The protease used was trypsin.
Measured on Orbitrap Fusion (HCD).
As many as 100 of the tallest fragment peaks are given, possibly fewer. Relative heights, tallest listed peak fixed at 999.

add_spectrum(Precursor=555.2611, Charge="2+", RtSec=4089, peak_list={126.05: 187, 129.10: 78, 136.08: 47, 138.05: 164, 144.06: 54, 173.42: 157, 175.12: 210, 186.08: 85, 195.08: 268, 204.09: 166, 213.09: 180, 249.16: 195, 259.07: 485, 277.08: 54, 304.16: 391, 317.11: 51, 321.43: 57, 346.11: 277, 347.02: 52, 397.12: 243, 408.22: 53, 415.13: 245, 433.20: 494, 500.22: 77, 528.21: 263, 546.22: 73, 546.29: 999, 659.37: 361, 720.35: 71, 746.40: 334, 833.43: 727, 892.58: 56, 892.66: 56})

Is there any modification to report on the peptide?
Yes. Reportable: oxidation on M2.

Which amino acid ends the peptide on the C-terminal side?
That is arginine (R).

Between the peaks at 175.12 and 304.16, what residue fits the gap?
The difference is 129.04, which corresponds to glutamate (E), residue mass 129.04.

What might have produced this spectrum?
{"EM[+15.9949]SSILEER": "99%"}

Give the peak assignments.
y4 546.29
y7 833.43
y3 433.20
b2-H2O 259.07
y2 304.16
y5 659.37
y6 746.40
b3-H2O 346.11
y1 175.12
b2-CH4SO 213.09
b5-H2O 546.22
b2 277.08
y7-H2O 2+ 408.22